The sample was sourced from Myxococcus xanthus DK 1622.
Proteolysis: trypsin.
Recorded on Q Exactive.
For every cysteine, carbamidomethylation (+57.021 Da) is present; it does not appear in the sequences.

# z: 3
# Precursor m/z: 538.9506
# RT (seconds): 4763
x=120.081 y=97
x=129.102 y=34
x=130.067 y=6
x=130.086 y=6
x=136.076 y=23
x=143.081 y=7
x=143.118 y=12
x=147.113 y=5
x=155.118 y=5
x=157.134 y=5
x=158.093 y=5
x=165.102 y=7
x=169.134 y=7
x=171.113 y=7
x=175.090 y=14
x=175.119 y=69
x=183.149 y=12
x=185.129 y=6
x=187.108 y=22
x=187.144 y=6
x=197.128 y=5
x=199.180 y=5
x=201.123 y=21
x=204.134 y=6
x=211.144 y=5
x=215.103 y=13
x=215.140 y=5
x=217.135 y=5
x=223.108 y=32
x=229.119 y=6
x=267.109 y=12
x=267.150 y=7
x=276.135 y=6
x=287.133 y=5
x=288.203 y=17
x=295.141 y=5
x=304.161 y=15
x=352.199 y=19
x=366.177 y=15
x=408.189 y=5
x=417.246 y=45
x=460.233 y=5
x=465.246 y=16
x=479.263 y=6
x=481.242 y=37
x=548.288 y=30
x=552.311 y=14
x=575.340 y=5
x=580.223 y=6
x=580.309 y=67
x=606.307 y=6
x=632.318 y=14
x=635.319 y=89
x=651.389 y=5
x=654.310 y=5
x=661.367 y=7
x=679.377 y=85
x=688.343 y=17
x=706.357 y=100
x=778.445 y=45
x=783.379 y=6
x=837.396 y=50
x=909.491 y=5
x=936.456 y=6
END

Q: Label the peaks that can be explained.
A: y1+ = 175.119 | y2+ = 304.161 | y3+ = 417.246 | y4+ = 548.288 | y5+ = 635.319 | y6+ = 706.357 | y7+ = 837.396 | y8+ = 936.456 | y11++ = 632.318 | b2+ = 215.140 | b3+ = 352.199 | b4+ = 481.242 | b5+ = 580.309 | b6+ = 679.377 | b7+ = 778.445 | b8+ = 909.491 | y1-NH3+ = 158.093 | y2-NH3+ = 287.133 | y6-H2O+ = 688.343 | b2-H2O+ = 197.128 | b6-H2O+ = 661.367 | a2+ = 187.144 | a5+ = 552.311 | int(EV-CO) = 201.123 | int(EV) = 229.119 | int(HE) = 267.109 | int(HEV) = 366.177 | int(HEVV) = 465.246 | int(LHEV) = 479.263

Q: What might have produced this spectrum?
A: TLHEVVVMASMLER (near certain)